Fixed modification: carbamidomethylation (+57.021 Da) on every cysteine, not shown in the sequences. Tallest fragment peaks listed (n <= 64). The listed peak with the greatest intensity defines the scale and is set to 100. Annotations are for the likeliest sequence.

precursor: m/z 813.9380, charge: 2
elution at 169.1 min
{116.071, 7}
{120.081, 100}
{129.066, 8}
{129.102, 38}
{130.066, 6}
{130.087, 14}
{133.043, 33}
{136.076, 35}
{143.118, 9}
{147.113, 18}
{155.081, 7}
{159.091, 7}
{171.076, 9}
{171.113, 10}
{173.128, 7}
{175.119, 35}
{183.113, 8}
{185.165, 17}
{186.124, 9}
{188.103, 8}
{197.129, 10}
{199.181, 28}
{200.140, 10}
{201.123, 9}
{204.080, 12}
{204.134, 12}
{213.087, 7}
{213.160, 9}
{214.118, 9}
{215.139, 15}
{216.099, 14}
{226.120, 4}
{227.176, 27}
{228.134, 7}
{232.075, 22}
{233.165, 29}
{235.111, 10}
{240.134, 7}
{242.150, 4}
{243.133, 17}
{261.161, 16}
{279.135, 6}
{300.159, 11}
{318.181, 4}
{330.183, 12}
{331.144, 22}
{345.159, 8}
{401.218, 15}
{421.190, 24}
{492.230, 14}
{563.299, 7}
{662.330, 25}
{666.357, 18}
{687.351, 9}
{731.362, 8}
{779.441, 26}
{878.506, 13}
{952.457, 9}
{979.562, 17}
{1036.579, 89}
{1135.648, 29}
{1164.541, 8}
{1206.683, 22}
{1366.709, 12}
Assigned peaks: 175.119 is y1, 666.357 is y5, 779.441 is y6, 878.506 is y7, 979.562 is y8, 1036.579 is y9, 1135.648 is y10, 1206.683 is y11, 1366.709 is y12, 261.161 is b2, 421.190 is b3, 492.230 is b4, 731.362 is b7-H2O, 233.165 is a2, 143.118 is internal AV-CO, 171.113 is internal AV, 173.128 is internal TV-CO, 183.113 is internal TV-H2O, 185.165 is internal VL-CO, 197.129 is internal LT-H2O, 200.140 is internal AK(fo)-CO, 201.123 is internal TV, 204.080 is internal CA-CO, 213.160 is internal VL, 215.139 is internal LT, 228.134 is internal AK(fo), 232.075 is internal CA, 331.144 is internal CAV, 345.159 is internal LCA, 120.081 is immonium F, 133.043 is immonium C(cam), 136.076 is immonium Y
Sequences that fit:
- FLCAVGTVLTAK(fo)YR | fairly confident
Mods: formylation on K12
Chemical formula: C74H119N19O20S
Calculated monoisotopic mass: 1625.8599 Da
Share of listed intensity explained: 65%
Cleavages seen: 9 of 13
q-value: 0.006
Source protein: Hemoglobin alpha, subunit A (HBAA, B5G3P7)
Position in protein: 129-142
Residues whose order the peaks leave open: F1-L2, T10-Y13

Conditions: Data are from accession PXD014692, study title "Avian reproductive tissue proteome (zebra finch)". organism=Taeniopygia guttata. Recorded for this sample: run type: fraction series; extract: RIPA buffer protein extract, SDS-PAGE in-gel tryptic digest. The digestion used trypsin. Which instrument and fragmentation? Q Exactive and HCD.